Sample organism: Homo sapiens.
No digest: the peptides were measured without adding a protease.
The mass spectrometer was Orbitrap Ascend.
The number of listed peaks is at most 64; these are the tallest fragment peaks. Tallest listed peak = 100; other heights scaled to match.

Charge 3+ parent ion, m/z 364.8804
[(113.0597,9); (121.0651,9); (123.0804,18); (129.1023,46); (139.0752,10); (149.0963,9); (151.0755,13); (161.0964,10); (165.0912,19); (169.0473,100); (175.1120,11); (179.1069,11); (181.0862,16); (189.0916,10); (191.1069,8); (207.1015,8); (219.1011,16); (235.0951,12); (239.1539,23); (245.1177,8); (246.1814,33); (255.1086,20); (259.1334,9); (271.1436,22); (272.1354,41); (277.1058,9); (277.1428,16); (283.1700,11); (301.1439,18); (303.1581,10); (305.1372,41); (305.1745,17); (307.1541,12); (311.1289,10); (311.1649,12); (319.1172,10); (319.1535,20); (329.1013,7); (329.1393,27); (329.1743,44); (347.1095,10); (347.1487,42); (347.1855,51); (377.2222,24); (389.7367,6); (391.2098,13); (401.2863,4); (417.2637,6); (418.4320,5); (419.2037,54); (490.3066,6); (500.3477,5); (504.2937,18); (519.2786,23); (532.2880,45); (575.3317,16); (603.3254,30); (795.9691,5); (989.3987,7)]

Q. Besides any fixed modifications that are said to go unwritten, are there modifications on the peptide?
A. The answer is no.

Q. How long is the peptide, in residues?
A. Its length is 9 residues.

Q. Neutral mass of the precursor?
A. 1091.619 Da, where the mass equals 3 times (m/z − 1.00728).

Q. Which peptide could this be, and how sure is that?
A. DRFLALMKV
Certainty: 99%
Next best: -

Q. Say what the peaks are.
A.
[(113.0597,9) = ?; (121.0651,9) = ?; (123.0804,18) = ?; (129.1023,46) = ?; (139.0752,10) = ?; (149.0963,9) = ?; (151.0755,13) = ?; (161.0964,10) = ?; (165.0912,19) = ?; (169.0473,100) = ?; (175.1120,11) = ?; (179.1069,11) = ?; (181.0862,16) = ?; (189.0916,10) = ?; (191.1069,8) = ?; (207.1015,8) = ?; (219.1011,16) = ?; (235.0951,12) = ?; (239.1539,23) = ?; (245.1177,8) = ?; (246.1814,33) = y2+; (255.1086,20) = b2-NH3+; (259.1334,9) = ?; (271.1436,22) = ?; (272.1354,41) = b2+; (277.1058,9) = ?; (277.1428,16) = ?; (283.1700,11) = ?; (301.1439,18) = ?; (303.1581,10) = ?; (305.1372,41) = ?; (305.1745,17) = ?; (307.1541,12) = ?; (311.1289,10) = ?; (311.1649,12) = ?; (319.1172,10) = ?; (319.1535,20) = ?; (329.1013,7) = ?; (329.1393,27) = ?; (329.1743,44) = ?; (347.1095,10) = ?; (347.1487,42) = ?; (347.1855,51) = ?; (377.2222,24) = y3+; (389.7367,6) = ?; (391.2098,13) = a3+; (401.2863,4) = ?; (417.2637,6) = int. RFL; (418.4320,5) = ?; (419.2037,54) = b3+; (490.3066,6) = y4+; (500.3477,5) = ?; (504.2937,18) = a4+; (519.2786,23) = ?; (532.2880,45) = b4+; (575.3317,16) = a5+; (603.3254,30) = b5+; (795.9691,5) = ?; (989.3987,7) = ?]

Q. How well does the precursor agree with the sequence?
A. Calc. m/z 364.8793, error +3.0 ppm.

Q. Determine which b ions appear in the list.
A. b2, b3, b4 and b5.

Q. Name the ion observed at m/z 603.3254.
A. The ion b5+ gives the peak at m/z 603.3254; it corresponds to the first 5 residues (DRFLA), charge 1+.